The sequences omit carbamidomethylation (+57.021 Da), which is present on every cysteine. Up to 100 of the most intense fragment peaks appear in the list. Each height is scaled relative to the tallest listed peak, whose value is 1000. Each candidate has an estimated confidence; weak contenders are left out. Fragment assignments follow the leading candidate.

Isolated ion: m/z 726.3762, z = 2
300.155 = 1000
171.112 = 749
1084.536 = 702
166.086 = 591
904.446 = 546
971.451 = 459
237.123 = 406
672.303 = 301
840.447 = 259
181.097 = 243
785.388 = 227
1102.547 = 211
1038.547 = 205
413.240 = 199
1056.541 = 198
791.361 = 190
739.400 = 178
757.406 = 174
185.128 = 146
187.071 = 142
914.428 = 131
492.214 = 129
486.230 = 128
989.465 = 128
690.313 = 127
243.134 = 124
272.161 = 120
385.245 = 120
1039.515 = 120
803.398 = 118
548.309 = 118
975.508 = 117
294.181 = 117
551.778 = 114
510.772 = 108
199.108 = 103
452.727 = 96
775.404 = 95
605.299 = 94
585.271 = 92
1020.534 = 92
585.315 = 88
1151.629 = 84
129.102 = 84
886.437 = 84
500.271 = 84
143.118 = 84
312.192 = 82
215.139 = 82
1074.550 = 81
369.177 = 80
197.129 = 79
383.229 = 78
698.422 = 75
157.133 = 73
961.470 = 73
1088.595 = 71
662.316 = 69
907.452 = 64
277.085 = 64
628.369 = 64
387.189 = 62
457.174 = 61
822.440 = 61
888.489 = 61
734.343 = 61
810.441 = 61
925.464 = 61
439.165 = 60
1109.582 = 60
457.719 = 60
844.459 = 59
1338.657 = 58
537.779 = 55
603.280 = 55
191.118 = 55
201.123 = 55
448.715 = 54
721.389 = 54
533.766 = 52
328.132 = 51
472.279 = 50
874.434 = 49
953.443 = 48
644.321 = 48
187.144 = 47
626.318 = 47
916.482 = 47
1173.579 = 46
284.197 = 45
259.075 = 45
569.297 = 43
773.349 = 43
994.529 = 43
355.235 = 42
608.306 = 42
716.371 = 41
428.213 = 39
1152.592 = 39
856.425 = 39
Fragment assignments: 143.118 is a2 | 157.133 is internal IA-CO | 166.086 is y1 | 171.112 is b2 | 181.097 is internal PT-H2O | 185.128 is internal IA | 187.071 is internal GE | 187.144 is internal TI-CO | 197.129 is internal TI-H2O | 199.108 is internal PT | 201.123 is internal LS | 215.139 is internal TI | 237.123 is y2 | 243.134 is internal EL | 259.075 is internal EM(+15.99)-H2O | 272.161 is a3 | 277.085 is internal EM(+15.99) | 294.181 is internal PTI-H2O | 300.155 is b3 | 312.192 is internal PTI | 383.229 is internal PTIA | 385.245 is a4 | 387.189 is internal GELS | 413.240 is b4 | 452.727 is b8^2+ | 472.279 is a5 | 492.214 is internal SKEM(+15.99) | 500.271 is b5 | 548.309 is y5 | 551.778 is b10^2+ | 628.369 is b6 | 739.400 is b7-H2O | 757.406 is b7 | 840.447 is b8-CH4SO | 886.437 is b8-H2O | 888.489 is y8-CH4SO | 904.446 is b8 | 1038.547 is b10-CH4SO | 1039.515 is y9 | 1074.550 is a10 | 1084.536 is b10-H2O | 1088.595 is y10-CH4SO | 1102.547 is b10 | 1151.629 is b11-CH4SO | 1152.592 is y10 | 1338.657 is y12
Peptide matches: {"IGELSKEM(+15.99)PTIAF": 0.99}
PTMs: oxidation on M8
Molecular formula: C65H106N14O21S
Theoretical neutral mass: 1450.7378 Da
Precursor mass error: +0.1 ppm
Intensity explained: 64%
Bond coverage: 11 of 12
Species: Caenorhabditis elegans
Order taken from the database: P9-T10

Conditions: Taxon: Caenorhabditis elegans. Sample details: strain: syp-4::ha(ie29); gfp::cosa-1(meIs8); genotype: HA-tagged SYP-4, GFP-tagged COSA-1; material: meiotic nuclei from germline; time: young adult (48 hours after L1); medium: peptone-enriched nematode growth medium with E. coli OP50; treatment: bait: anti-HA antibody (SYP-4::HA); extract: anti-HA immunoprecipitation, in-gel digestion. Proteins were digested with chymotrypsin.